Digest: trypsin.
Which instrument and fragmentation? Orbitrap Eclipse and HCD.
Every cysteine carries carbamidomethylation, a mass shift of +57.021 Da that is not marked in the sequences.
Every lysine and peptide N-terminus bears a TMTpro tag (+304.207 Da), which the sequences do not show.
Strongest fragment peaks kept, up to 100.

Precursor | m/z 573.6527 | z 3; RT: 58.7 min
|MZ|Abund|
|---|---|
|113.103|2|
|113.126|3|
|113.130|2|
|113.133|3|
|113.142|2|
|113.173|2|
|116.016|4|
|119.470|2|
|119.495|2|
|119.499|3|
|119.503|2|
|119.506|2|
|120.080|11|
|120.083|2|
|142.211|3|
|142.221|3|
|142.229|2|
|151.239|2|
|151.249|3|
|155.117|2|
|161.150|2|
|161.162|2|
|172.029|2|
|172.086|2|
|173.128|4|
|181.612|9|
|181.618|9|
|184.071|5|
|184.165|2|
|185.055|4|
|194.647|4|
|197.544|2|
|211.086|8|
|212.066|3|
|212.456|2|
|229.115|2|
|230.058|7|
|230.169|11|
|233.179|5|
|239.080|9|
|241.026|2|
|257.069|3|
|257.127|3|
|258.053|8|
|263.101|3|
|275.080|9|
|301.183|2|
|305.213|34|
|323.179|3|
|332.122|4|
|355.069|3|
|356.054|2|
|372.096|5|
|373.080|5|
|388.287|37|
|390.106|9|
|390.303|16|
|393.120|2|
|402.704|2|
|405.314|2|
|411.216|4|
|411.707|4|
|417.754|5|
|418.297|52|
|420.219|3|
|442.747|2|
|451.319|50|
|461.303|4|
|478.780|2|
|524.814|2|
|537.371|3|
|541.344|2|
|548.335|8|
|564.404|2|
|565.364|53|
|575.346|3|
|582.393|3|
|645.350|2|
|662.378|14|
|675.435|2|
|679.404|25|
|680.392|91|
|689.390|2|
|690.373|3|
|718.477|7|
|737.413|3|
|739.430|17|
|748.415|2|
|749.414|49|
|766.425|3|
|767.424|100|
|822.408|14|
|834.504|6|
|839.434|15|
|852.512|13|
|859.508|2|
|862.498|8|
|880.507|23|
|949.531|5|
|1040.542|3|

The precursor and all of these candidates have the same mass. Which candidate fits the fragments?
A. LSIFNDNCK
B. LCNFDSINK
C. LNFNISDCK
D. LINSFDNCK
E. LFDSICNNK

LFDSICNNK (E). Compare the matched b and y ions: 2 for A, 5 for B, 4 for C, 2 for D and 10 for E.

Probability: 99%
Peak labels: imm F 120.080, internal-FD 263.101, internal-CN 275.080, tag ion 305.213, a1 390.303, y4-NH3 2+ 411.707, b1 418.297, y4 2+ 420.219, y1 451.319, a2 537.371, y2-NH3 548.335, b2 565.364, b3-H2O 662.378, y3 679.404, b3 680.392, a4 739.430, b4-H2O 749.414, b4 767.424, y4-NH3 822.408, y4 839.434, a5 852.512, b5-H2O 862.498, b5 880.507, b6 1040.542